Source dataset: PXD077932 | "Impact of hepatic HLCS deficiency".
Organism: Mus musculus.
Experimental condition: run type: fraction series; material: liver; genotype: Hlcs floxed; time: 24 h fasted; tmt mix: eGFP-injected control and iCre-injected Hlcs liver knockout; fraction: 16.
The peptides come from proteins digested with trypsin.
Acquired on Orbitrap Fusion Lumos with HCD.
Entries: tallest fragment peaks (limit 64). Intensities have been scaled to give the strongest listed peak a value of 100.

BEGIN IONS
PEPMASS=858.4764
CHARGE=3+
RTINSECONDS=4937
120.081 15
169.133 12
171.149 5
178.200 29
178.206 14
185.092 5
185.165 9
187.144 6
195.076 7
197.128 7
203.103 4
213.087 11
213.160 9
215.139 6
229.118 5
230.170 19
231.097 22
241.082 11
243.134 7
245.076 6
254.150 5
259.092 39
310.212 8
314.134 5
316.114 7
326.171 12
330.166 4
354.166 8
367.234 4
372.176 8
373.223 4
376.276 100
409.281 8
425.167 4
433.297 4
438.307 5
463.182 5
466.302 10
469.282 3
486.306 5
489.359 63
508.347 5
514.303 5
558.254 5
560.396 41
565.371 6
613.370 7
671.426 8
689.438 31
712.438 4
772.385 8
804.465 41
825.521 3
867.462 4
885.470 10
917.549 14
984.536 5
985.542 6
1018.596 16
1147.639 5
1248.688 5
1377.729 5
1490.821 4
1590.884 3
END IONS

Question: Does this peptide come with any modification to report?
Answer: Yes - a TMT 6/10/11-plex tag on K21.

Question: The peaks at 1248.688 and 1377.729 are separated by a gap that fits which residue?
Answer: Delta = 129.041; match: glutamate (E) (residue mass 129.043).

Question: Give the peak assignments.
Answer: imm F = 120.081 | int(PV-CO) = 169.133 | int(VL-CO) = 185.165 | int(TL-CO) = 187.144 | int(PV) = 197.128 | int(VL) = 213.160 | int(TL) = 215.139 | int(LD) = 229.118 | whole tag = 230.170 | a2 = 231.097 | b2-H2O = 241.082 | int(EI) = 243.134 | int(DE) = 245.076 | int(GPV) = 254.150 | b2 = 259.092 | int(PVL) = 310.212 | int(DEA) = 316.114 | int(TLD) = 330.166 | b3-H2O = 354.166 | int(GPVL) = 367.234 | b3 = 372.176 | y1 = 376.276 | int(PVLV) = 409.281 | y2 = 489.359 | int(PVLVV) = 508.347 | b5-H2O = 558.254 | y3 = 560.396 | y4-H2O = 671.426 | y4 = 689.438 | b7 = 772.385 | y5 = 804.465 | b8-H2O = 867.462 | b8 = 885.470 | y6 = 917.549 | b9 = 984.536 | y7 = 1018.596 | y8 = 1147.639 | y9 = 1248.688 | y10 = 1377.729 | y11 = 1490.821

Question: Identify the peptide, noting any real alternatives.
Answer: EEIFGPVLVVLETETLDEAIK(+229.16), very strong

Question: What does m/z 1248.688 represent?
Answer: m/z 1248.688 is assigned as y9, that is, the last 9 residues (TETLDEAIK), charge 1+.